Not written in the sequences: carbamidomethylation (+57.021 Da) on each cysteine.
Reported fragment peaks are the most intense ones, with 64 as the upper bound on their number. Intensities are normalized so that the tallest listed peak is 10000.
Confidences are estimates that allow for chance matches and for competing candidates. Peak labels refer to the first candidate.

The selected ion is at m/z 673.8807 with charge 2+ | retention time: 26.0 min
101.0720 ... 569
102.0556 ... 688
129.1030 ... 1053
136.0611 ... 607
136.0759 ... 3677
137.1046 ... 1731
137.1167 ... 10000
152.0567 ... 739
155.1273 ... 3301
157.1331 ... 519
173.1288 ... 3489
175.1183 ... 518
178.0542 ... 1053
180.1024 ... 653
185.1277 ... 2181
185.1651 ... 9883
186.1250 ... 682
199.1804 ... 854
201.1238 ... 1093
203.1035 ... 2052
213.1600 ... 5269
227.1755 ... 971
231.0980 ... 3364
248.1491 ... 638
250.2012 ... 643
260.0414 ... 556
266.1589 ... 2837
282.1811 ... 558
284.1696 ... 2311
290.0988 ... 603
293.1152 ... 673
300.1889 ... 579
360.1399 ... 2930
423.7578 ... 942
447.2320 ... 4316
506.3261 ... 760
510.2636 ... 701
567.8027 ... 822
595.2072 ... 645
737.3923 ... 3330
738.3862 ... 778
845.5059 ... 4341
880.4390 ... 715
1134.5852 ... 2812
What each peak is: 155.1273 is y1 | 506.3261 is y4 | 845.5059 is y7 | 567.8027 is y10++ | 213.1600 is b2 | 300.1889 is b3 | 137.1167 is y1-H2O | 282.1811 is b3-H2O | 185.1651 is a2 | 290.0988 is internal SSD | 102.0556 is immonium E
Putative peptide: LVSSDPEINTK[+8.0142]K[+8.0142] - fair, 80%

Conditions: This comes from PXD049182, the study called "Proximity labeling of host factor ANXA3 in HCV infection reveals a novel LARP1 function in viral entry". The digest was prepared with trypsin. Fragmentation was carried out by HCD, with Q Exactive as the instrument.